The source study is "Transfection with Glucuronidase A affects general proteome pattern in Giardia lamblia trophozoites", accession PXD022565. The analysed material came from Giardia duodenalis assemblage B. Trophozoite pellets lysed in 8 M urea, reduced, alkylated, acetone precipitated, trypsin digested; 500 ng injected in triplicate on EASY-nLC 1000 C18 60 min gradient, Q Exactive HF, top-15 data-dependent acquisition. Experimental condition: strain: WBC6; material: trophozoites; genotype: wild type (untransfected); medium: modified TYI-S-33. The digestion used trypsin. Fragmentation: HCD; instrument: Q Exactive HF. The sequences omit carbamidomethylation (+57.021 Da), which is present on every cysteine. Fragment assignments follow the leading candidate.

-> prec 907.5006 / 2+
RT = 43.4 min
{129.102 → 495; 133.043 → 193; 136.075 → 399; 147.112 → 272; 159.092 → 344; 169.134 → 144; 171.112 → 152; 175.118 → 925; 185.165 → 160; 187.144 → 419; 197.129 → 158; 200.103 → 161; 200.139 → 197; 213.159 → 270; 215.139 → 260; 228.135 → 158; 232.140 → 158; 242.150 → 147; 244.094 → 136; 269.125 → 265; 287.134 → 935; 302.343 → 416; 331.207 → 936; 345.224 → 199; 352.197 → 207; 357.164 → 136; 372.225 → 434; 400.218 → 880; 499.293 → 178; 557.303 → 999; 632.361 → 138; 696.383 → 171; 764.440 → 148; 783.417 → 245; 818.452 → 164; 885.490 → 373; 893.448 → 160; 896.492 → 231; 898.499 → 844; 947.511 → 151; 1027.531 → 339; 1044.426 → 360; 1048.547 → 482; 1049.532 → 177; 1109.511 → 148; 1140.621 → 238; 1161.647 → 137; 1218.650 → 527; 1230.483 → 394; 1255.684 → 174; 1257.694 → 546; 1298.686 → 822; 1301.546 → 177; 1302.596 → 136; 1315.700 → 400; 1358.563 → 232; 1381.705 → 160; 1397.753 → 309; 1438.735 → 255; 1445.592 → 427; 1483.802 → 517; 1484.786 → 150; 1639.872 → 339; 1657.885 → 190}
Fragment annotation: 557.303 y5; 331.207 y3; 287.134 b3; 175.118 y1; 400.218 b4; 898.499 precursor-H2O²⁺; 1298.686 y12-NH3; 1257.694 b12; 1483.802 b14; 372.225 a4; 187.144 int. TL-CO; 1315.700 y12; 1639.872 b16; 1027.531 y9-NH3; 1397.753 y13-NH3; 213.159 int. LV; 269.125 b3-H2O; 215.139 int. TL; 783.417 y7-NH3; 1140.621 y10-NH3; 896.492 y8-NH3; 200.139 int. NL-CO; 499.293 b5; 696.383 y6-NH3; 185.165 int. LV-CO; 228.135 int. NL; 197.129 int. TL-H2O; 232.140 y2; 764.440 y14²⁺
Candidates, best first:
1. ATNLVGTLMLSRPEVGR (prob. 90%)
Chemical formula: C77H136N24O24S | Calculated mass: 1812.9880 Da | Explained intensity: 59% | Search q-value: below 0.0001